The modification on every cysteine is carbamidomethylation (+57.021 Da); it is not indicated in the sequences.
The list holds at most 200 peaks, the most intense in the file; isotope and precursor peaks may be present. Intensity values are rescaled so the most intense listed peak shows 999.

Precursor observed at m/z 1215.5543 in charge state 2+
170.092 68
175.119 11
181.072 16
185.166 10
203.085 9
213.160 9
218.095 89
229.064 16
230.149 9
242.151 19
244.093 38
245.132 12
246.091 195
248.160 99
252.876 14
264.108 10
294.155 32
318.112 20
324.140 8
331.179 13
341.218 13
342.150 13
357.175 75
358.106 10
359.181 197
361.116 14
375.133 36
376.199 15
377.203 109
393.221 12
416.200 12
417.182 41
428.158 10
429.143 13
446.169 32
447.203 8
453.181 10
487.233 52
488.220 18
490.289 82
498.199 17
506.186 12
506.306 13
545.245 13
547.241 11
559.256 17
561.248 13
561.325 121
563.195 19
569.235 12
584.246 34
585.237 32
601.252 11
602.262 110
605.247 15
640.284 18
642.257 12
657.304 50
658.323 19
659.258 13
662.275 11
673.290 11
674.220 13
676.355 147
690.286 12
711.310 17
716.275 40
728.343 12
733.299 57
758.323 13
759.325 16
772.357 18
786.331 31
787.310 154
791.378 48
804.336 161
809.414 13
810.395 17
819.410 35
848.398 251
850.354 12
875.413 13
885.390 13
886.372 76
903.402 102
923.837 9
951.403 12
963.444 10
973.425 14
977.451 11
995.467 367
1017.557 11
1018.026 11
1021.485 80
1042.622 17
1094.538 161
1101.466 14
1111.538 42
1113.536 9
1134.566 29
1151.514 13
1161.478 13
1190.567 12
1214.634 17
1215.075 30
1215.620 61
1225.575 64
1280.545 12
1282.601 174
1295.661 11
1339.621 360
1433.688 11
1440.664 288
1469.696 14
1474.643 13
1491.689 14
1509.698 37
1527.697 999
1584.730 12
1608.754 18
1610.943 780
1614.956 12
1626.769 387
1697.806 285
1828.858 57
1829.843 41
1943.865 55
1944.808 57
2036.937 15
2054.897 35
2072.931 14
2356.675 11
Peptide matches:
* NMLQDMAVSTGGMVFGDDAIETK: near certain, 99%
Molecular formula: C101H164N26O37S3 | Calculated monoisotopic mass: 2429.0913 Da | Matched intensity: 71% | Species: Nematostella vectensis | Measured neutral mass: 2429.094 Da
Peak annotations:
internal MA 203.085
a2 218.095
b2-NH3 229.064
y2-H2O 230.149
internal LQ 242.151
internal QD 244.093
internal ML 245.132
b2 246.091
y2 248.160
internal DMA 318.112
a3 331.179
b3-NH3 342.150
internal LQD 357.175
internal QDM 375.133
y3 377.203
internal DMAV 417.182
internal QDMA 446.169
b4 487.233
internal MLQD 488.220
y4 490.289
y5 561.325
b5-H2O 584.246
b5-NH3 585.237
b5 602.262
y6 676.355
b6-NH3 716.275
b6 733.299
b7-H2O 786.331
b7-NH3 787.310
y7 791.378
b7 804.336
y8 848.398
a8 875.413
b8-H2O 885.390
b8-NH3 886.372
b8 903.402
y19-H2O++ 963.444
y9-H2O 977.451
y9 995.467
y10 1094.538
y11 1225.575
y12 1282.601
y13 1339.621
y14 1440.664
y15-H2O 1509.698
y15 1527.697
y16-H2O 1608.754
y16 1626.769
y17 1697.806
y18 1828.858
y19 1943.865
y20-NH3 2054.897

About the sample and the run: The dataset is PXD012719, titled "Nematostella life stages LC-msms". The sample was taken from Nematostella vectensis. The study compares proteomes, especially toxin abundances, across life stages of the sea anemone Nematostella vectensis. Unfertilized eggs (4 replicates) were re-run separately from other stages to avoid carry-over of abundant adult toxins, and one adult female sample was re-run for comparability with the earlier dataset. Protein cleavage by trypsin. The experiment used Q Exactive as its mass spectrometer. Peaks come from MaxQuant's processed lists, in which most multiply charged fragments are given as 1+.